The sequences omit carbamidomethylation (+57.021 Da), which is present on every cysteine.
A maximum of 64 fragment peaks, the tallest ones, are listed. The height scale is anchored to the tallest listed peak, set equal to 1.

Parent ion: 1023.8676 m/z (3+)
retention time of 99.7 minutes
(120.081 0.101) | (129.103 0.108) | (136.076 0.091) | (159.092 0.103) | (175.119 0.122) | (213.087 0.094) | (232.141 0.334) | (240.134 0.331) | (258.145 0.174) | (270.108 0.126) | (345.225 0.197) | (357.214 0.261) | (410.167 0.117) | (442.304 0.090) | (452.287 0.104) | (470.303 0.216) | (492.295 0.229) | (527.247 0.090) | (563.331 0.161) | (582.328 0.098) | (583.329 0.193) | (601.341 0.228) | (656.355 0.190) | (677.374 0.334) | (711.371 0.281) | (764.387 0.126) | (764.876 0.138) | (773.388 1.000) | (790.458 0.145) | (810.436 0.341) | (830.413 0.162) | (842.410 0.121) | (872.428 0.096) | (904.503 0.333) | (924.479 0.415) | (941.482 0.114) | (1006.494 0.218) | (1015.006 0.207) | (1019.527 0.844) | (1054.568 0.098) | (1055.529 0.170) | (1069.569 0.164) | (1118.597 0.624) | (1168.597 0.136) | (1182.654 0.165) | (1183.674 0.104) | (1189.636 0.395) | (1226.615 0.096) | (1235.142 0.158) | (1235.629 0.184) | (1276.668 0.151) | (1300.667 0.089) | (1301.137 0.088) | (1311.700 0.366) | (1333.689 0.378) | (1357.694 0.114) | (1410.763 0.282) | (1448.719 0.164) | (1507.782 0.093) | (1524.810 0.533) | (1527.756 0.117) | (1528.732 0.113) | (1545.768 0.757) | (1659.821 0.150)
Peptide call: GTVVLMPKNELEVNPDGSAVDNLNAFLGR
Conf.: almost certain, 99%
Chemical formula: C133H217N37O44S
Mass error: +6.8 ppm
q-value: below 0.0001
Observed mass: 3068.581 Da
Peak annotations:
175.119: y1
232.141: y2
345.225: y3
492.295: y4
563.331: y5
677.374: y6
790.458: y7
904.503: y8
1019.527: y9
1118.597: y10
1189.636: y11
1276.668: y12
1333.689: y13
1448.719: y14
1545.768: y15
773.388: y15^2
1659.821: y16
830.413: y16^2
258.145: b3
357.214: b4
470.303: b5
601.341: b6
1069.569: b10
1182.654: b11
1311.700: b12
656.355: b12^2
1410.763: b13
1524.810: b14
1527.756: y15-H2O
1528.732: y15-NH3
764.387: y15-H2O^2
764.876: y15-NH3^2
1226.615: y23-NH3^2
240.134: b3-H2O
452.287: b5-H2O
583.329: b6-H2O
1507.782: b14-NH3
442.304: a5
213.087: int. PD
270.108: int. PDG
527.247: int. PDGSAV
582.328: int. PKNEL
711.371: int. PKNELE
120.081: imm. F

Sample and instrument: Recorded for this sample: material: tempeh; extract: SDS lysate, S-Trap tryptic peptides. The peptides come from proteins digested with trypsin. Setup: Orbitrap Exploris 480, HCD.